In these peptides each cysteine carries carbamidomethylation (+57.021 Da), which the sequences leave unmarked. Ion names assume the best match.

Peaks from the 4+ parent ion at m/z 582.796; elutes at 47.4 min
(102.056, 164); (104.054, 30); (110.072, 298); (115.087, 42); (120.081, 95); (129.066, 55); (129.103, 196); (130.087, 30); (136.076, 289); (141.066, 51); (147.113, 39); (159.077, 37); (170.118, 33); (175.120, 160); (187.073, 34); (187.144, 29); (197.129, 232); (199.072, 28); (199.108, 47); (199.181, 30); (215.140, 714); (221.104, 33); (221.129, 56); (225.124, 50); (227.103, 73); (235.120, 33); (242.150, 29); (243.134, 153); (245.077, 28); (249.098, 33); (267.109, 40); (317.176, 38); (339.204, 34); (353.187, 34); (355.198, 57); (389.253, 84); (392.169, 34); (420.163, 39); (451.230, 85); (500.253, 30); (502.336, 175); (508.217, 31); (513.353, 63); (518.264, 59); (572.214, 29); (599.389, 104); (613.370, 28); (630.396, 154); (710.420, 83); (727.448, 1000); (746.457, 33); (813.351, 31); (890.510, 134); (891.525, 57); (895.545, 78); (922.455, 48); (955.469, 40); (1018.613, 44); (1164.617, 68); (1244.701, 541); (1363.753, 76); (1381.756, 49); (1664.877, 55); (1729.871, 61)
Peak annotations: 102.056 a1, 104.054 immonium M, 110.072 immonium H, 136.076 immonium Y, 159.077 DA-CO internal, 175.120 y1, 187.073 DA internal, 199.108 PE-CO internal, 215.140 a2, 225.124 b2-H2O, 227.103 PE internal, 235.120 HP internal, 242.150 QL internal, 243.134 b2, 245.077 ED internal, 249.098 EH-H2O internal, 267.109 EH internal, 339.204 PQL internal, 355.198 PEK internal, 389.253 y3, 502.336 y4, 518.264 PEKY internal, 613.370 y5-NH3, 630.396 y5, 710.420 y6-NH3, 727.448 y6, 890.510 y7, 922.455 y15++, 1018.613 y8, 1244.701 y10, 1363.753 y11-H2O, 1381.756 y11, 1664.877 y14-CH4SO
Possible sequences: {"ELLEDAM(ox)EHPEKYPQLTIR": "99%"}
Mods: oxidation on M7
Formula: C102H162N26O34S
Monoisotopic mass: 2327.1467 Da
Matched intensity: 73%
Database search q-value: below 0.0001
Precursor neutral mass: 2327.155 Da

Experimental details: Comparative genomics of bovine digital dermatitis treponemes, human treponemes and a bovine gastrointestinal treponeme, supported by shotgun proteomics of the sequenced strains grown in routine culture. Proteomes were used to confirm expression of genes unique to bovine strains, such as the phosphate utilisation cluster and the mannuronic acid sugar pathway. Sample details: material: cell pellet. Protein digestion was performed with trypsin. Instrument used: Q Exactive.